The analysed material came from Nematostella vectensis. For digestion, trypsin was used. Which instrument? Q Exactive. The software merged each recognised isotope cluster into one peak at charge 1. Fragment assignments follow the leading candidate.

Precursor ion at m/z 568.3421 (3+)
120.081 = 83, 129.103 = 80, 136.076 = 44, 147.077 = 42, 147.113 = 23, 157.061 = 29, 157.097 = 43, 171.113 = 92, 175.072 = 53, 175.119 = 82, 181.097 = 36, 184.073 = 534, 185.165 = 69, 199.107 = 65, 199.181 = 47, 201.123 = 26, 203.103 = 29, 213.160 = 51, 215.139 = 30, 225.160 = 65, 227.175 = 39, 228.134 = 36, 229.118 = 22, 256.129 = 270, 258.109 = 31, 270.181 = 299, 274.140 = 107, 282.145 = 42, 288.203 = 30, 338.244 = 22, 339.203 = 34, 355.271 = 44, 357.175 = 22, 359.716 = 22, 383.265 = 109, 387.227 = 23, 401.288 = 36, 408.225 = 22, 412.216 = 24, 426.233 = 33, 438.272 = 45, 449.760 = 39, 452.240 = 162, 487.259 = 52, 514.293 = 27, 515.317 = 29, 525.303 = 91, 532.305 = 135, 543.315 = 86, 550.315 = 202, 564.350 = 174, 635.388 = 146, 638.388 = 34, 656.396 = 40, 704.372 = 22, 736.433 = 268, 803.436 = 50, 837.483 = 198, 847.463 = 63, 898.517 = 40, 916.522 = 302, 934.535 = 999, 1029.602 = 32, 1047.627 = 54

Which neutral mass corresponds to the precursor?
1702.004 Da, obtained as 3 × (m/z − 1.00728).

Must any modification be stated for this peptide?
No, nothing to report.

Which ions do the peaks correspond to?
175.119 → y1 +R
288.203 → y2 +L
401.288 → y3 +I
564.350 → y4 +Y
635.388 → y5 +A
736.433 → y6 +T
837.483 → y7 +T
934.535 → y8 +P
1047.627 → y9 +L
175.072 → b2 +SS
274.140 → b3 +V
387.227 → b4 +I
543.315 → b6 +GV
656.396 → b7 +L
359.716 → y6-H2O 2+
916.522 → y8-H2O
1029.602 → y9-H2O
157.061 → b2-H2O
256.129 → b3-H2O
426.233 → b5-H2O
525.303 → b6-H2O
638.388 → b7-H2O
147.077 → a2
515.317 → a6
129.103 → internal GV-CO
157.097 → internal GV
171.113 → internal IG
181.097 → internal PT-H2O
185.165 → internal VI-CO
199.107 → internal PT
199.181 → internal LL-CO
203.103 → internal TT
213.160 → internal VI
227.175 → internal LL
270.181 → internal VIG
383.265 → internal IGVL
136.076 → imm(Y)

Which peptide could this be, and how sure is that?
SSVIGVLLPTTAYILR, confident